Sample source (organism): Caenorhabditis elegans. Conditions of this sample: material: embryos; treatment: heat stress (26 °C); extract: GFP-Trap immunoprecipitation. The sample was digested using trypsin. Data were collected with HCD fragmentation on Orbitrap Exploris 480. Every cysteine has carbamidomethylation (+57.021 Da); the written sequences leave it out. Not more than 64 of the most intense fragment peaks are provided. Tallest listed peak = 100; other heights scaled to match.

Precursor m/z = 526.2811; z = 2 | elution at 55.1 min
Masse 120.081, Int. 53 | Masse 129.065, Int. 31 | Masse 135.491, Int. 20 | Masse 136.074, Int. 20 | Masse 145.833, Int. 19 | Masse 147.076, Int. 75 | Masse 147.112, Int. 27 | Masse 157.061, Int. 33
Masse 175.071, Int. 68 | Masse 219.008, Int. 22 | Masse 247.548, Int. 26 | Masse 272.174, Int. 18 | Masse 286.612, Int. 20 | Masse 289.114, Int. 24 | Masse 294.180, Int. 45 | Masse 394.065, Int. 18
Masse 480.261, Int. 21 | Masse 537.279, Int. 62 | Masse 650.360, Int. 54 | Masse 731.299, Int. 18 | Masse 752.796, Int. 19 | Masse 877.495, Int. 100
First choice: SSGGLLGWFK (prob. 0.99)
PTMs: none | Error: -2.1 ppm | Matched intensity: 71% | From protein: J domain-containing protein (dnj-16, C1P627) | Position in protein: 386-395 | Order not shown by the fragments: none
What each peak is:
* 147.112 = y1
* 294.180 = y2
* 480.261 = y3
* 537.279 = y4
* 650.360 = y5
* 877.495 = y8
* 175.071 = b2
* 289.114 = b4
* 157.061 = b2-H2O
* 147.076 = a2
* 120.081 = imm(F)